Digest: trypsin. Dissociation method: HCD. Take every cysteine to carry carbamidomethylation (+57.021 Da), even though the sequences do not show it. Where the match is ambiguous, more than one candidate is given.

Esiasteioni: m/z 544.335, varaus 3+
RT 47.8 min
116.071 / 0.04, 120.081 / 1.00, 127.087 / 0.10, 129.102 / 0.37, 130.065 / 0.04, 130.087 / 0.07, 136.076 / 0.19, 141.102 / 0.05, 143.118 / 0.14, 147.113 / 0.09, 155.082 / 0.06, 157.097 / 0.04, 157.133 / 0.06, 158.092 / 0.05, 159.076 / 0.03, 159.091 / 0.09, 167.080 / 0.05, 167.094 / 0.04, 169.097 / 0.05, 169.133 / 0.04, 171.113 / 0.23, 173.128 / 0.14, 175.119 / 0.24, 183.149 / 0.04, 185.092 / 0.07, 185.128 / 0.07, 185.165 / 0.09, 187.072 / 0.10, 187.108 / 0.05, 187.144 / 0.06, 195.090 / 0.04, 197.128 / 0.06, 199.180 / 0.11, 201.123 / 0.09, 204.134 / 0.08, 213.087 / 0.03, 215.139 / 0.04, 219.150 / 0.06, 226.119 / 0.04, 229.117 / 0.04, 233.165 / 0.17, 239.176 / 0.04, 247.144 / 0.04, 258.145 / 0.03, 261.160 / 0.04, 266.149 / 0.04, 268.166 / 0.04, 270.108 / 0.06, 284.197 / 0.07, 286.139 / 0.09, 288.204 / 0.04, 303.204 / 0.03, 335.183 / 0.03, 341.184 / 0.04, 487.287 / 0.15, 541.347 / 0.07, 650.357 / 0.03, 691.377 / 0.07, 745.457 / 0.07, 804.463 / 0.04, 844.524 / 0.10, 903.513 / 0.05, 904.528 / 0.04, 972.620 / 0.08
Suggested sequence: FLGEVLKVKESIIR
Confidence: fairly high, 90%
Also possible: none found
Mods: none
Calculated mass: 1629.9818 Da
Explained intensity: 33%
Bond coverage: 6 of 13
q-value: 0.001
Measured neutral mass: 1629.983 Da
Residues the ladder does not order: F1-L2, G3-L6, K9-I12
Assigned peaks:
imm. F	120.081
y1-NH3	158.092
y1	175.119
a2	233.165
b2	261.160
GEV internal	286.139
y2	288.204
y6	745.457
y7	844.524
y8	972.620